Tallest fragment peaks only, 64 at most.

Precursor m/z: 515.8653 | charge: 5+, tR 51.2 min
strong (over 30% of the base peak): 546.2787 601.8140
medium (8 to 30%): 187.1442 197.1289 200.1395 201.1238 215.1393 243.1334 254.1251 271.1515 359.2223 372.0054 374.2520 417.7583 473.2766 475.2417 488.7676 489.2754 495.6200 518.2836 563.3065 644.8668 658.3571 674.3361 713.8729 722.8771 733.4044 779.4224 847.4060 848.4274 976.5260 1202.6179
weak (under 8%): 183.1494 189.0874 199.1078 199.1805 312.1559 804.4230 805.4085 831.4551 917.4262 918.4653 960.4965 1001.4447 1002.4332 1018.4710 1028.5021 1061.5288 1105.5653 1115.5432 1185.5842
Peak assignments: 374.2520 = y3 +KAR; 489.2754 = y4 +D; 733.4044 = y6 +LM; 848.4274 = y7 +D; 976.5260 = y8 +K; 488.7676 = y8 2+; 1105.5653 = y9 +E; 1202.6179 = y10 +P; 601.8140 = y10 2+; 658.3571 = y11 2+ +I; 722.8771 = y12 2+ +E; 779.4224 = y13 2+ +I; 271.1515 = b2 +NR; 475.2417 = b4 +FG; 546.2787 = b5 +A; 674.3361 = b6 +Q; 917.4262 = b8 +QD; 1018.4710 = b9 +T; 1185.5842 = y10-NH3; 713.8729 = y12-H2O 2+; 254.1251 = b2-NH3; 1001.4447 = b9-NH3; 518.2836 = a5; 187.1442 = int. TI-CO; 197.1289 = int. TI-H2O; 200.1395 = int. KA; 215.1393 = int. TI; 243.1334 = int. IE
ID: NRFGAQQDTIEIPEKDLMDKAR (99%)
Elemental formula: C109H179N33O37S
Theoretical neutral mass: 2574.2860 Da
Mass error: +1.6 ppm
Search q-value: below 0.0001
Species: Mus musculus
Neutral mass: 2574.290 Da

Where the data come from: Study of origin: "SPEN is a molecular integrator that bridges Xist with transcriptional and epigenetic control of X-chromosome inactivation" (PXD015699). Material from Mus musculus was analysed. Conditions of this sample: material: nuclear extract; extract: GFP-trap immunoprecipitate. Proteolysis was carried out with trypsin. The fragmentation method was HCD, and the measurements were made on Q Exactive HF-X.